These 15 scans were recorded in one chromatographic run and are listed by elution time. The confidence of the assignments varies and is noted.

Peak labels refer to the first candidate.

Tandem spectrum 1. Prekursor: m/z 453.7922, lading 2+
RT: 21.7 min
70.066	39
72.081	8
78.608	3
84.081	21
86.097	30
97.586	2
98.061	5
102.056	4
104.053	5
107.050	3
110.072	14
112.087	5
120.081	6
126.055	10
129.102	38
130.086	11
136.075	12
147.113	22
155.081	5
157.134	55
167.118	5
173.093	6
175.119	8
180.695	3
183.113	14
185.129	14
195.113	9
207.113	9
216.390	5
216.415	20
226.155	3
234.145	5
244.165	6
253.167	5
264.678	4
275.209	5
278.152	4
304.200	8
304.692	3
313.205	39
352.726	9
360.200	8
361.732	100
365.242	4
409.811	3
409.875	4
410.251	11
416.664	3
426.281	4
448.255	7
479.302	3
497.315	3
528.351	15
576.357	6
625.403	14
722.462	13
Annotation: 70.066 immonium P; 72.081 immonium V; 84.081 immonium K-NH3; 86.097 immonium L/I; 129.102 y_1-H2O; 130.086 y_1-NH3; 147.113 y_1; 155.081 internal PG; 157.134 a_2; 167.118 b_2-H2O; 185.129 b_2; 195.113 internal PP; 264.678 y_5++; 275.209 y_2; 304.692 y_6-NH3++; 313.205 y_6++; 361.732 y_7++; 448.255 internal PPPGV; 479.302 internal PPGVK; 528.351 y_5; 625.403 y_6; 722.462 y_7
Top hit: AIPPPGVKK - leaning, 75%

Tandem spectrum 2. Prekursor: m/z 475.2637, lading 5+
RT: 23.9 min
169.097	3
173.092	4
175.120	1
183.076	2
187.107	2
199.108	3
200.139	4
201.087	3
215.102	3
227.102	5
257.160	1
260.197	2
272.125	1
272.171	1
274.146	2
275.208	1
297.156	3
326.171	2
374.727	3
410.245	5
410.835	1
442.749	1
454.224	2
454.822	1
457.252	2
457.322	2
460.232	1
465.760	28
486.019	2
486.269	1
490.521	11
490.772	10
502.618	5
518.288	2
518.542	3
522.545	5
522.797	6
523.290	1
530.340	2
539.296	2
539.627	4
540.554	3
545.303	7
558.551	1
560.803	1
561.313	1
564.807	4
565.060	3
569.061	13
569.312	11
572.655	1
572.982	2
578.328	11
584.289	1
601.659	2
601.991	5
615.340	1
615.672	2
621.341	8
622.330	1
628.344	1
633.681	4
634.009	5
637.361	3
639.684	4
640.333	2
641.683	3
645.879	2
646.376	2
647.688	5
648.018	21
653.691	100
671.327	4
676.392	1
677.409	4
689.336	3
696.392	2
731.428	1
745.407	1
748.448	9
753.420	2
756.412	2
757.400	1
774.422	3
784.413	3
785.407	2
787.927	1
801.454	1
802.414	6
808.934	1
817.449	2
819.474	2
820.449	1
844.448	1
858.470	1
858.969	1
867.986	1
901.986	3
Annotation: 175.120 y_1; 187.107 a_2; 199.108 b_4-NH3++; 215.102 b_2; 272.171 y_2; 326.171 internal PEV; 502.618 y_12+++; 539.296 y_4-NH3; 545.303 y_13+++; 578.328 y_14+++; 621.341 y_15+++; 637.361 y_10-NH3++; 640.333 b_6; 645.879 y_10++; 646.376 y_10++ iso1; 653.691 y_16+++; 696.392 y_17+++; 753.420 y_12++; 757.400 b_14-H2O++; 808.934 y_13-NH3++; 817.449 y_13++; 858.470 y_14-NH3++; 858.969 y_14-NH3++ iso1
Top hit: VDAKPEVQSQPPRVREQRPR - confident, 98%
Intensity explained: 38%
Bonds covered: 10 of 19
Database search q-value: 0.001
From protein: Ras GTPase-activating protein-binding protein 2 (G3bp2, P97379)
Further peaks fit a co-eluting peptide: EAAFRNIK, 2+, precursor 474.77. Ions: 201.087 b_2; 260.197 y_2; 272.125 b_3; 530.340 y_4; 677.409 y_5; 689.336 b_6; 748.448 y_6; 802.414 b_7

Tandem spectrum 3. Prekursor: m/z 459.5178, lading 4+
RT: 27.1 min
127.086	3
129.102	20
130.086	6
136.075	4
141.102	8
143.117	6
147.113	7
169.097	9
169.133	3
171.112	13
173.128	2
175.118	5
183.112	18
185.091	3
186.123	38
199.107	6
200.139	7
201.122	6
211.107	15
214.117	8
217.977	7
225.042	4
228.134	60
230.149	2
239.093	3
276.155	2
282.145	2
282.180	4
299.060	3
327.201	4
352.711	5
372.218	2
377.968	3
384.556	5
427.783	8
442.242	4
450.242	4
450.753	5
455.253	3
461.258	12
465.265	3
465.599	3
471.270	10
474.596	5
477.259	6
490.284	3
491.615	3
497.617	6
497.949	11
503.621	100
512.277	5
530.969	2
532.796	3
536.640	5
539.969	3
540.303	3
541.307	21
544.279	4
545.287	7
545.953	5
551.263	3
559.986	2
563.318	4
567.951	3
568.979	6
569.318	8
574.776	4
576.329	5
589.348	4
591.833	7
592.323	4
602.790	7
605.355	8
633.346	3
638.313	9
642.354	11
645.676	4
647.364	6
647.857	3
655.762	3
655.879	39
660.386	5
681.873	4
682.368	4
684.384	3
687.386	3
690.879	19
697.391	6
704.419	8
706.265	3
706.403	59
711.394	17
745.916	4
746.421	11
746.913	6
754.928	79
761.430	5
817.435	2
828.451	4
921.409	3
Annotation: 129.102 y_1-H2O; 130.086 y_1-NH3; 143.117 internal GL-CO; 147.113 y_1; 171.112 internal GL; 186.123 internal NV-CO; 199.107 internal PT; 200.139 a_2; 211.107 b_2-NH3; 214.117 internal NV; 228.134 b_2; 230.149 internal TK; 276.155 y_2; 327.201 b_3; 377.968 y_13++++; 471.270 y_12+++; 503.621 y_13+++; 532.796 y_9-NH3++; 536.640 y_14+++; 541.307 y_9++; 605.355 y_10++; 647.364 y_11-NH3++; 655.879 y_11++; 697.391 y_12-H2O++; 706.403 y_12++; 745.916 y_13-H2O++; 746.421 y_13-NH3++; 754.928 y_13++; 828.451 y_7
Top hit: LNVPTTKPRPGLREEK - confident, 99%
Intensity explained: 60%
Bonds covered: 9 of 15
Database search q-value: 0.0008
From protein: Ubinuclein-2 (Ubn2, Q80WC1)

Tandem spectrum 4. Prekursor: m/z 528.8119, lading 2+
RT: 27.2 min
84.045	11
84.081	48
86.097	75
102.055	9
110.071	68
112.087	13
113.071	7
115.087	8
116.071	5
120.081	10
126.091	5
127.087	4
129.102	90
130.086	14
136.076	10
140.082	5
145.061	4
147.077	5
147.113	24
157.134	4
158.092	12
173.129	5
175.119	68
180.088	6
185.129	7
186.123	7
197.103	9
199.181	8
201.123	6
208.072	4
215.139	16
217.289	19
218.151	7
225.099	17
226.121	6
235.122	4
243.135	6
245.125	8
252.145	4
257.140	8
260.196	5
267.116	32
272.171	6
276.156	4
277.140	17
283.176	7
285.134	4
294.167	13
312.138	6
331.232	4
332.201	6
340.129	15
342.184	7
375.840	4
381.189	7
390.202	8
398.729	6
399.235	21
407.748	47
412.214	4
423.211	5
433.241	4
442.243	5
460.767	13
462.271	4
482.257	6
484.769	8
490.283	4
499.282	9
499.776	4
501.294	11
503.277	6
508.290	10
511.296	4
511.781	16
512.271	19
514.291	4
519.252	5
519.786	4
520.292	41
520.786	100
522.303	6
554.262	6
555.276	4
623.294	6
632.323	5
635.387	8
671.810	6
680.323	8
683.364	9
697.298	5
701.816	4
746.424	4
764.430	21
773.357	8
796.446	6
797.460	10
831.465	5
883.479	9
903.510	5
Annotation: none made
Top hit: unassigned
Seems to contain ions of: HRELFLSR, 2+, precursor 529.30. Ions: 175.119 y_1; 294.167 b_2; 423.211 b_3; 522.303 y_4; 635.387 y_5; 683.364 b_5; 764.430 y_6; 796.446 b_6; 883.479 b_7

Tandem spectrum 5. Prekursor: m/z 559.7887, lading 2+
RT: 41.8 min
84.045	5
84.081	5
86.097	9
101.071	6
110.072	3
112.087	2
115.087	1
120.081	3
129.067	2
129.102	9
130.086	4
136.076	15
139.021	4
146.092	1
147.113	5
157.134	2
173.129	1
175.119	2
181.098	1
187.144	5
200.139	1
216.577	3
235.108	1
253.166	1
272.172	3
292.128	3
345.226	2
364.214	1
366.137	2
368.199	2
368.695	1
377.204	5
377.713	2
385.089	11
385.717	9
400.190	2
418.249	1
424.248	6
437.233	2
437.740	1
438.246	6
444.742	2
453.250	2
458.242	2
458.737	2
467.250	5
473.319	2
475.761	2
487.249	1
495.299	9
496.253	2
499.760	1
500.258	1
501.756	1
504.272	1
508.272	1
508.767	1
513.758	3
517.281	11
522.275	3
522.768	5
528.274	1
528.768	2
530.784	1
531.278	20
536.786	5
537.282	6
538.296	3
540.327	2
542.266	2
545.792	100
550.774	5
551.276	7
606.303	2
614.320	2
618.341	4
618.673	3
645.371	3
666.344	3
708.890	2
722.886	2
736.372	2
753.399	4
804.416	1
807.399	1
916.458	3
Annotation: 84.081 immonium K-NH3; 101.071 a_2; 129.067 b_2; 129.102 y_1-H2O; 130.086 y_1-NH3; 147.113 y_1; 368.199 b_5-H2O; 487.249 y_10-NH3++; 550.774 parent-H2O++; 551.276 parent-NH3++; 618.341 y_6; 804.416 y_8
Top hit: AGSVADSDAVVK - doubtful, 35%

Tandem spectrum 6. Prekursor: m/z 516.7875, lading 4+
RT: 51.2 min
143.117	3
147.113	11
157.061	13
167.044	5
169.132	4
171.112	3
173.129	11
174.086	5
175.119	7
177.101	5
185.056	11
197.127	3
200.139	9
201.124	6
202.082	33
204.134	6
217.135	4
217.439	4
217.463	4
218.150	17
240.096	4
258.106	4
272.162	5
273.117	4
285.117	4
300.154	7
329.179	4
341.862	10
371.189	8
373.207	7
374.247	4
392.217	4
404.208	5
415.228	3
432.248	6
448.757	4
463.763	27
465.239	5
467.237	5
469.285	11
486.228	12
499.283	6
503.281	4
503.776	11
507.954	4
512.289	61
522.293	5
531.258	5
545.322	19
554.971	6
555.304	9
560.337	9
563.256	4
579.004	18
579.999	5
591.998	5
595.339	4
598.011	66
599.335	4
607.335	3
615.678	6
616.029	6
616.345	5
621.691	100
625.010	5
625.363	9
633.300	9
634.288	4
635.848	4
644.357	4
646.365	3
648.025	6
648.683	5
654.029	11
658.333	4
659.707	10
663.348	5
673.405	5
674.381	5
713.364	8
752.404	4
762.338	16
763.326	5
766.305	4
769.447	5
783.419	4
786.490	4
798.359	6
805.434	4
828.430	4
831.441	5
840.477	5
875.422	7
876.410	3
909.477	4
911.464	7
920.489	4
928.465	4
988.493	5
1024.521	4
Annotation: 169.132 internal PV-CO; 174.086 a_2; 175.119 y_1; 185.056 b_2-NH3; 197.127 internal PV; 202.082 b_2; 272.162 internal GTL; 273.117 b_3; 341.862 y_10+++; 463.763 y_9++; 469.285 y_13+++; 503.281 y_10-H2O++; 503.776 y_10-NH3++; 512.289 y_10++; 545.322 y_15+++; 555.304 y_5-NH3; 579.004 y_16+++; 598.011 y_17+++; 621.691 y_18+++; 659.707 y_19+++; 713.364 y_7-NH3; 911.464 b_9-NH3
Top hit: SNAGTLDRLLPPVGTGRSPR - confident, 99%
Intensity explained: 50%
Bonds covered: 9 of 19
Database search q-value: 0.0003
From protein: Uridine-cytidine kinase-like 1 (Uckl1, Q91YL3)

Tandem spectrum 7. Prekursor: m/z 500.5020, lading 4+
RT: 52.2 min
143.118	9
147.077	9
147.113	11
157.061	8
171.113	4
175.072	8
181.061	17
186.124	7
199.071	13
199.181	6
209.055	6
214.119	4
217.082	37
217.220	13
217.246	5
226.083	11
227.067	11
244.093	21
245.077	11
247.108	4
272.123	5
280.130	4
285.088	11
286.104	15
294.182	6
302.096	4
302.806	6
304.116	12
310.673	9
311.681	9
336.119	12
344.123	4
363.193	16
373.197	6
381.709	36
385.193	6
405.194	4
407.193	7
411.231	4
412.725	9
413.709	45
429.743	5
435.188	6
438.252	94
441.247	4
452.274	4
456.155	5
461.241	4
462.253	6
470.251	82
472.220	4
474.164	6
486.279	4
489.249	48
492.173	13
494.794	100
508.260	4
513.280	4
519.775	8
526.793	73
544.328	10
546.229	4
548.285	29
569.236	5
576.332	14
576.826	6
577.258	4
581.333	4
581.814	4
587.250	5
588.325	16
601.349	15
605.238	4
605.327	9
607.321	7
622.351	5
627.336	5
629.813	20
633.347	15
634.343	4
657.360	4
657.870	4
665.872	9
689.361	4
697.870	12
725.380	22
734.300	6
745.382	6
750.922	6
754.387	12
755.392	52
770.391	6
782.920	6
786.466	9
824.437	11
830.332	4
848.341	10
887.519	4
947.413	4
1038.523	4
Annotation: 147.077 a_2; 157.061 b_2-H2O; 175.072 b_2; 286.104 b_3-H2O; 304.116 b_3; 311.681 y_5++; 381.709 y_7-CH4SO++; 385.193 y_6++; 405.194 y_7-NH3++; 413.709 y_7++; 438.252 y_8-CH4SO++; 470.251 y_8++; 474.164 b_5-H2O; 492.173 b_5; 494.794 y_9-CH4SO++; 526.793 y_9++; 544.328 y_10-CH4SO++; 576.332 y_10++; 587.250 b_6-H2O; 601.349 y_11-CH4SO++; 605.327 y_5-NH3; 622.351 y_5; 633.347 y_11++; 665.872 y_12-CH4SO++; 689.361 y_12-NH3++; 697.870 y_12++; 734.300 b_7; 750.922 y_14-CH4SO++; 782.920 y_14++; 830.332 b_8-H2O; 848.341 b_8; 947.413 b_9
Top hit: SSEMGIENVILGM(ox)PHRGR - confident, 99%
Intensity explained: 50%
Bonds covered: 12 of 17
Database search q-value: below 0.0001
From protein: 2-oxoglutarate dehydrogenase-like, mitochondrial (Ogdhl, E9Q7L0)

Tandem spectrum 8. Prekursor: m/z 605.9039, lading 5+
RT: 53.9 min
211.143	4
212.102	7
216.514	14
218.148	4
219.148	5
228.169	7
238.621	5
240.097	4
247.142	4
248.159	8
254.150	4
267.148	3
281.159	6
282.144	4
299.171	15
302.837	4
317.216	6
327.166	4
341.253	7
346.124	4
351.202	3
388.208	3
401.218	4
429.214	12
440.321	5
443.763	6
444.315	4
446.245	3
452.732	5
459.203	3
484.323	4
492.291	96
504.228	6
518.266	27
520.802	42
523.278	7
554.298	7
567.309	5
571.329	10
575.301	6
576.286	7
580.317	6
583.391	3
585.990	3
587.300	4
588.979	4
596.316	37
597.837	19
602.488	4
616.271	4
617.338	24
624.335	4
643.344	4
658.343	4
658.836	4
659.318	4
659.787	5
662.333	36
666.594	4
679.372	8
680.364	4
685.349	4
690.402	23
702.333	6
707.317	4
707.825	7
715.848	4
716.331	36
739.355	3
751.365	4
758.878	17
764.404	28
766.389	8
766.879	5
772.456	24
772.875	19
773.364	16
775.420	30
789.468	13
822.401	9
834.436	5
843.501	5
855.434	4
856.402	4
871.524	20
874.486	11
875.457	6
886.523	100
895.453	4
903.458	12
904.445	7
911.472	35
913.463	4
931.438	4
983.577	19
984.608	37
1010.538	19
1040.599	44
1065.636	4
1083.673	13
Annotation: 218.148 y_2; 504.228 b_5; 658.343 y_12++; 739.355 b_14-NH3++; 843.501 y_8
Top hit: HGATHVFASKESEITDEDIDGILERGAK - tentative, 60%
Further peaks fit a co-eluting peptide: KVIVGGVDLLAK, 2+, precursor 606.39. Ions: 228.169 b_2; 341.253 b_3; 440.321 b_4; 444.315 y_4; 772.456 y_8; 871.524 y_9; 984.608 y_10; 1083.673 y_11

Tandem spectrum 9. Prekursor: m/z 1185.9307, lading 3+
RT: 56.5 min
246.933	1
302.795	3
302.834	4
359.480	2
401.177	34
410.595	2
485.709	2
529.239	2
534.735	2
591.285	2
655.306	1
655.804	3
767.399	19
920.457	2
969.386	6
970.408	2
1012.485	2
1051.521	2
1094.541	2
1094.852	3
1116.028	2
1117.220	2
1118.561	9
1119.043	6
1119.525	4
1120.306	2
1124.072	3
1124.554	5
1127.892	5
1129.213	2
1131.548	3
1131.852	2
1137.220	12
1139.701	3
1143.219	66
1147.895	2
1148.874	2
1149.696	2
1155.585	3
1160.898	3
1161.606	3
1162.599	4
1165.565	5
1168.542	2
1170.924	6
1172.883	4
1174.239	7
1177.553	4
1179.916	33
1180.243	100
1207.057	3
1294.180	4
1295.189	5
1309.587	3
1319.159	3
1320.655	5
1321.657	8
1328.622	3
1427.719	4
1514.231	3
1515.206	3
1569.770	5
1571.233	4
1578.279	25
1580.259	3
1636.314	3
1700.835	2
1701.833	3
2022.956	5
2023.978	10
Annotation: 401.177 b_3; 529.239 b_4; 534.735 b_9++; 591.285 b_10++; 655.306 b_11++; 767.399 y_14++; 920.457 y_9; 969.386 b_8; 1118.561 b_20++; 1124.072 y_21++; 1179.916 parent-H2O+++; 1180.243 parent-NH3+++; 1294.180 y_24++; 1309.587 b_11; 1320.655 y_12; 1321.657 y_12 iso1; 1514.231 y_28++; 1569.770 y_29-NH3++; 1578.279 y_29++; 1701.833 b_15-H2O; 2022.956 b_18
Top hit: REDQSSHEVLQPLLSSSEGRPFRLGTGANMEK - fairly confident, 90%
Intensity explained: 54%
Bonds covered: 9 of 31
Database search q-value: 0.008
From protein: HECT domain E3 ubiquitin protein ligase 4 (Hectd4, E9Q2E4)

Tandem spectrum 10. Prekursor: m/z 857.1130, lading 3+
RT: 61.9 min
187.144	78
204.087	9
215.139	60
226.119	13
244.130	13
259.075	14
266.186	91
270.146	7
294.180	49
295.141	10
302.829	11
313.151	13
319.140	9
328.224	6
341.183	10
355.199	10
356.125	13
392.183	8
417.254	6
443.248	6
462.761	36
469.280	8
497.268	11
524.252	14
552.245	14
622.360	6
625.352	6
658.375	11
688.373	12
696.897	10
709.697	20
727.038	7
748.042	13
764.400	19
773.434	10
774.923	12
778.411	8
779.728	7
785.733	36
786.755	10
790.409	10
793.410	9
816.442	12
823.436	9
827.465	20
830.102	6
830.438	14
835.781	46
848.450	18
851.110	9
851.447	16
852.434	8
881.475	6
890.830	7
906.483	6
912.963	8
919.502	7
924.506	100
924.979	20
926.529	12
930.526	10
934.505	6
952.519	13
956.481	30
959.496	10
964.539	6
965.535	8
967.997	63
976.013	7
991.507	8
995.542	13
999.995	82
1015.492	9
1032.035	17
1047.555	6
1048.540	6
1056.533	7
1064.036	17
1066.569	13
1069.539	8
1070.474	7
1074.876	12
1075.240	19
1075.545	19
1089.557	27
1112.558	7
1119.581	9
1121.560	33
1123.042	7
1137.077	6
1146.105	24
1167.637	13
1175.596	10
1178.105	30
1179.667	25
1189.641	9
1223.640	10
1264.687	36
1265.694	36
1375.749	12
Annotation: 187.144 a_2; 215.139 b_2; 328.224 b_3; 443.248 b_4; 622.360 y_5; 625.352 y_11++; 658.375 b_6; 748.042 y_20+++; 774.923 y_14++; 785.733 y_21+++; 816.442 y_15-CH4SO++; 823.436 y_22+++; 835.781 parent-CH4SO+++; 848.450 y_15++; 851.110 parent-H2O+++; 851.447 parent-NH3+++; 906.483 y_8-NH3; 912.963 y_16++; 956.481 y_17++; 967.997 y_18-CH4SO++; 999.995 y_18++; 1064.036 y_19++; 1089.557 y_20-CH4SO++; 1112.558 y_20-H2O++; 1121.560 y_20++; 1146.105 y_21-CH4SO++; 1178.105 y_21++
Top hit: TIIDKSSEM(ox)GIENVILGMPHRGR - leaning, 80% / TIIDKSSEMGIENVILGM(ox)PHRGR - doubtful, 5%
The site of the modification is ambiguous.
From protein: 2-oxoglutarate dehydrogenase-like, mitochondrial (Ogdhl, E9Q7L0)

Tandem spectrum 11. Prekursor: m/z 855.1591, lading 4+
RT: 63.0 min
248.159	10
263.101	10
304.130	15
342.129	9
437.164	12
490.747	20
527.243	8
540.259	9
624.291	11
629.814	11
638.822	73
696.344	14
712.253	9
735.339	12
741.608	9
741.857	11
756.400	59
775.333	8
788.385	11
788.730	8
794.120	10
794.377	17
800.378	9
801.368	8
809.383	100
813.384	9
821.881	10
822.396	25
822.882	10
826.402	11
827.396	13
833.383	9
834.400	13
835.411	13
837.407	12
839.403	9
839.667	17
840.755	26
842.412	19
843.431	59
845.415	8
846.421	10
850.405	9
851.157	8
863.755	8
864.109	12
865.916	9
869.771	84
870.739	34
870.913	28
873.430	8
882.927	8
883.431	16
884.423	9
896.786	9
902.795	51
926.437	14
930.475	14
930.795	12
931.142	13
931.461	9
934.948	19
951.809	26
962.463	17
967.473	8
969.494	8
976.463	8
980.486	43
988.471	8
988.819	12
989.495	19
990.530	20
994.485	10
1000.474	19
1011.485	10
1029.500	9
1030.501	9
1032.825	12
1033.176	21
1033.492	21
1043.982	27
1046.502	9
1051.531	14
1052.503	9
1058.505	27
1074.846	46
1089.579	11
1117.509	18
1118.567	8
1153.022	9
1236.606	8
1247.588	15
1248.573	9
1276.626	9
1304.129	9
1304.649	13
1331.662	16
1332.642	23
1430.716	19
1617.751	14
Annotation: 263.101 internal FD; 304.130 b_3-H2O; 342.129 internal PED; 437.164 b_4; 490.747 y_8++; 629.814 y_12-H2O++; 638.822 y_12++; 696.344 y_13++; 712.253 b_6; 756.400 y_6; 800.378 y_15-H2O++; 809.383 y_15++; 826.402 y_7-NH3; 840.755 y_23+++; 843.431 y_7; 865.916 y_16++; 869.771 y_24+++; 902.795 y_25+++; 951.809 y_26+++; 962.463 y_8-H2O; 980.486 y_8; 994.485 y_27+++; 1032.825 y_28+++; 1051.531 y_9; 1276.626 y_12; 1304.129 y_24++; 1617.751 y_15
Top hit: SSFDQM(ox)VSGTSFQRLIPEDGPAAHSPEQVQR - fairly confident, 90%
Intensity explained: 43%
Bonds covered: 14 of 30
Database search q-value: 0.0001
From protein: 2-oxoglutarate dehydrogenase-like, mitochondrial (Ogdhl, E9Q7L0)

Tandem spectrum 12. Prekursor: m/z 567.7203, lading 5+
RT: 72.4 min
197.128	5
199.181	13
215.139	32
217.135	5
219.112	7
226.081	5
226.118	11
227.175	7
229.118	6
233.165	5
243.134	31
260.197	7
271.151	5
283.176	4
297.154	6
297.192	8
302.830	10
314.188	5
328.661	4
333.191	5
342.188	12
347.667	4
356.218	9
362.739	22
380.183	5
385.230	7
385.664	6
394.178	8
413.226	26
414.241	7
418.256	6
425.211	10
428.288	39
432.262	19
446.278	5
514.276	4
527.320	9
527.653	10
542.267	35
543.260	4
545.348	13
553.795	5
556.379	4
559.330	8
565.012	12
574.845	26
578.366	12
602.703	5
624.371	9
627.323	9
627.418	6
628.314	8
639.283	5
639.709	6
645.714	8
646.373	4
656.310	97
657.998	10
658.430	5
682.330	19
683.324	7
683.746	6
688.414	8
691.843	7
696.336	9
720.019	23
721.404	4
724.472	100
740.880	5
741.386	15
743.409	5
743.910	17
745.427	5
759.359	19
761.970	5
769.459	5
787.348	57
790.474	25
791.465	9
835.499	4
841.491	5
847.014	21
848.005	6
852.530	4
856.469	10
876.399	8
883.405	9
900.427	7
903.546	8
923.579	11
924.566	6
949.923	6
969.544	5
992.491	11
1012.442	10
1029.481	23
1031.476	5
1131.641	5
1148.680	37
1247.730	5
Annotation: 197.128 internal VP; 199.181 internal IL-CO; 215.139 internal LE-CO; 226.118 internal PQ; 227.175 internal IL; 243.134 internal LE; 260.197 y_2; 271.151 b_2; 297.154 internal PQA; 297.192 internal PAK; 314.188 a_3; 328.661 b_6++; 333.191 internal GFK; 342.188 b_3; 356.218 internal LEI; 362.739 y_7++; 385.230 a_4; 385.664 b_7-NH3++; 394.178 b_7++; 413.226 b_4; 418.256 y_8-NH3++; 425.211 internal PQAQ; 428.288 y_4; 432.262 internal GFKV; 446.278 internal LGFK; 514.276 a_5; 527.320 y_15+++; 527.653 y_15+++ iso1; 542.267 b_5; 556.379 y_5; 565.012 y_16+++; 574.845 y_11++; 578.366 internal PAKPAL; 602.703 y_17+++; 624.371 y_12++; 627.418 y_6; 628.314 a_6; 639.283 b_6-NH3; 645.714 y_18+++; 656.310 b_6; 688.414 y_13++; 724.472 y_7; 759.359 a_7; 761.970 y_14++; 787.348 b_7; 790.474 y_15++; 835.499 y_8-NH3; 847.014 y_16++; 852.530 y_8; 883.405 b_8-NH3; 900.427 b_8; 903.546 y_17++; 923.579 y_9; 1012.442 b_9-NH3; 1029.481 b_9; 1131.641 y_11-NH3; 1148.680 y_11; 1247.730 y_12
Top hit: RNAAENMLEILGFKVPQAQPAKPALK - confident, 99%
Intensity explained: 74%
Bonds covered: 21 of 25
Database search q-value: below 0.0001
From protein: Double-stranded RNA-binding protein Staufen homolog 1 (Stau1, Q9Z108)

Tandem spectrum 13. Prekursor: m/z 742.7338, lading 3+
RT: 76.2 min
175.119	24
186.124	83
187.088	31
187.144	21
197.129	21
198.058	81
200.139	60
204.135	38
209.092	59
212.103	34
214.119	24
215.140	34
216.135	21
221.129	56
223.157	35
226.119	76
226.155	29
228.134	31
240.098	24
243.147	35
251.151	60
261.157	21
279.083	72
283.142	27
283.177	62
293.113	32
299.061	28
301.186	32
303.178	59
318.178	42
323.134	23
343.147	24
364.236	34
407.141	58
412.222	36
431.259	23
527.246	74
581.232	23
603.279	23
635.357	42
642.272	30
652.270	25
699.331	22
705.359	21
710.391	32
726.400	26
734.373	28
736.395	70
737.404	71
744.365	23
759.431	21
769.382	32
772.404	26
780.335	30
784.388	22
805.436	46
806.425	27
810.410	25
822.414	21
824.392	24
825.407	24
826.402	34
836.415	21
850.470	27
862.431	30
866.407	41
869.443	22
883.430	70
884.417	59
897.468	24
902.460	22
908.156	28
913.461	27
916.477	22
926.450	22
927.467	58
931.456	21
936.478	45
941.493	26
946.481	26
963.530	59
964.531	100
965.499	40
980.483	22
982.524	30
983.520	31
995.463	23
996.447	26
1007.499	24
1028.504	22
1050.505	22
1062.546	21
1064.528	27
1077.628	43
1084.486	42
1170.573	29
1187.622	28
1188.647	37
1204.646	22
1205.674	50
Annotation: none made
Top hit: not identified
Seems to contain ions of: M(ox)MQINLTGFLNGK, 2+, precursor 741.88. Ions: 204.135 y_2; 279.083 b_2; 318.178 y_3; 407.141 b_3; 431.259 y_4; 736.395 y_7; 963.530 y_9

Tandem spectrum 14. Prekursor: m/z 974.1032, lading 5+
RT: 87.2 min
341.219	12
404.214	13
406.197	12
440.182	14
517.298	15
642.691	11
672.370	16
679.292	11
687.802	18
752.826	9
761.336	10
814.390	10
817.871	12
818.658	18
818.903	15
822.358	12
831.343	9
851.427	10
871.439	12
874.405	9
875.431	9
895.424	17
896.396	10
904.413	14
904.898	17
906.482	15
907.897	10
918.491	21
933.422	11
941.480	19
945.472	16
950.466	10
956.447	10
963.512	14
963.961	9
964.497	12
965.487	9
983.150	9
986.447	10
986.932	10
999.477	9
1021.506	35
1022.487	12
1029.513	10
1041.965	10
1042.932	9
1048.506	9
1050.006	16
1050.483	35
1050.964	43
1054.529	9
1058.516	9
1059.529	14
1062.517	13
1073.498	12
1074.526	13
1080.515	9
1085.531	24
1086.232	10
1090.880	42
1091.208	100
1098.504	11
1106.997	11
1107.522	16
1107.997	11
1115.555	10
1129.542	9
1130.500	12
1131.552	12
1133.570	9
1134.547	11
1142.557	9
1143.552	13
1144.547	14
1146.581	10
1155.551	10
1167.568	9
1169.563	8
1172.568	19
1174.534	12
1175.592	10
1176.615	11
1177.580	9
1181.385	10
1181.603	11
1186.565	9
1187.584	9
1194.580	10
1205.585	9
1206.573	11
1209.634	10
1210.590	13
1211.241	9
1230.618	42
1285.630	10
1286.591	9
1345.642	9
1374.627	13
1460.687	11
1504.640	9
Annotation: none made
Top hit: none found

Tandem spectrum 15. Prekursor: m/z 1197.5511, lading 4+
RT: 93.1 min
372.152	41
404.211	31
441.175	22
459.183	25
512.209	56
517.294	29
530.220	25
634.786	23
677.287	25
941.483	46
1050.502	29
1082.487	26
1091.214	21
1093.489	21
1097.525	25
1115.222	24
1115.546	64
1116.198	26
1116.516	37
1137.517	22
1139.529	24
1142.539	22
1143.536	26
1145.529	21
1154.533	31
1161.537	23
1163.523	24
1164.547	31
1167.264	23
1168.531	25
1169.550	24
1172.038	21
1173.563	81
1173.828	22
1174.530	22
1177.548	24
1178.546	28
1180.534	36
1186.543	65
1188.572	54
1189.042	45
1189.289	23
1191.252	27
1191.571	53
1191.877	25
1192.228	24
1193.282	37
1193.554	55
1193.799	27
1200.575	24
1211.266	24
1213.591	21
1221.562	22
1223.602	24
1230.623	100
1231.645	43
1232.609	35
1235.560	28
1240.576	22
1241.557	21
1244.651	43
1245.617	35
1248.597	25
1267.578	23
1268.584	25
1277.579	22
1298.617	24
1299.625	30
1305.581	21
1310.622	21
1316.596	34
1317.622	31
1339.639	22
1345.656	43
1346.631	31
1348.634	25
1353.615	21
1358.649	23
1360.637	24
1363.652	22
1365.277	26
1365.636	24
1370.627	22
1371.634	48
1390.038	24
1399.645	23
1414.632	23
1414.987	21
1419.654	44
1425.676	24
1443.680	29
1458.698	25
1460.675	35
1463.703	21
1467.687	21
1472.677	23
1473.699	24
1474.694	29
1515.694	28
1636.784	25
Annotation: none made
Top hit: unidentified

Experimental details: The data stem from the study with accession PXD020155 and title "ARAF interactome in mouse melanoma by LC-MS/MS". Sample from Mus musculus. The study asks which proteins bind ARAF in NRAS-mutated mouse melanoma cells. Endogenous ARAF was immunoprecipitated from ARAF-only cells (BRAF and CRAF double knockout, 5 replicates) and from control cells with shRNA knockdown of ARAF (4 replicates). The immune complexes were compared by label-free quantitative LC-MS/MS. Recorded for this sample: strain: NRAS-mutated mouse melanoma cells; material: cultured melanoma cells; medium: HAM F-12 with 10% fetal bovine serum; extract: anti-ARAF immunoprecipitation, on-bead tryptic digest. Proteolytic enzyme: trypsin. The peptide ions were fragmented by HCD; the mass spectrometer was Q Exactive HF-X.